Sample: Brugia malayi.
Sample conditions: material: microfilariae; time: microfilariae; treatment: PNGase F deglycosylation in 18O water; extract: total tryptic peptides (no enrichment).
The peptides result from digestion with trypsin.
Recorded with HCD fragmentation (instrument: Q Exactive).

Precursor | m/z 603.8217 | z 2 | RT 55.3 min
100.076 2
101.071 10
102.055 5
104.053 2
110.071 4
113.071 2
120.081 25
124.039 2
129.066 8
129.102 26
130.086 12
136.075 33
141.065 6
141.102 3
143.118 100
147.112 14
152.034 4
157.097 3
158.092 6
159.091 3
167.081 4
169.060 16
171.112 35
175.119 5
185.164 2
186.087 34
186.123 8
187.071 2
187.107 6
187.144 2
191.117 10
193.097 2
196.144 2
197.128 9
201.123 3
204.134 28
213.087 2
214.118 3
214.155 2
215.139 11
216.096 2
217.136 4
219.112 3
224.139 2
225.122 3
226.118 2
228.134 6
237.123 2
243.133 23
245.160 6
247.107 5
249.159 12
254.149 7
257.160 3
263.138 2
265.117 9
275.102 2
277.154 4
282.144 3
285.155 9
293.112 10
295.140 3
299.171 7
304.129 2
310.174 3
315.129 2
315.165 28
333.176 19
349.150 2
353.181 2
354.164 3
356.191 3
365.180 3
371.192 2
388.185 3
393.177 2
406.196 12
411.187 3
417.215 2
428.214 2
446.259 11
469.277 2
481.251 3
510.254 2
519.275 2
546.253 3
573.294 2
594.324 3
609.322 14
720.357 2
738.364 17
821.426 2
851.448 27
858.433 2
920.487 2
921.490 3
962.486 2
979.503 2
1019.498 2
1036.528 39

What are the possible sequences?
{"AVGQLEYIEGK": 0.99}

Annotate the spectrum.
immonium Q (101.07) | immonium E (102.06) | y1-H2O (129.10) | y1-NH3 (130.09) | immonium Y (136.08) | a2 (143.12) | y1 (147.11) | int VG (157.10) | int GQ-CO (158.09) | int EG-H2O (169.06) | b2 (171.11) | int GQ (186.09) | y2-H2O (186.12) | int EG (187.07) | y2-NH3 (187.11) | y2 (204.13) | int LE-CO (215.14) | int LE-H2O (225.12) | b3 (228.13) | int LE (243.13) | int YI-CO (249.16) | int EY-CO (265.12) | int EY-H2O (275.10) | int YI (277.15) | int VGQ (285.16) | int EY (293.11) | int GQL (299.17) | y3-H2O (315.17) | y3 (333.18) | int QLE-H2O (353.18) | b4 (356.19) | int QLE (371.19) | int LEY-H2O (388.19) | int LEY (406.20) | int GQLE (428.21) | y4 (446.26) | b5 (469.28) | y8-H2O²⁺ (481.25) | y9-NH3²⁺ (510.25) | y5 (609.32) | y6-H2O (720.36) | y6 (738.36) | y7 (851.45) | y8-NH3 (962.49) | y8 (979.50) | y9-NH3 (1019.50) | y9 (1036.53)

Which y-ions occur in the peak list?
y1, y2, y3, y4, y5, y6, y7, y8 and y9.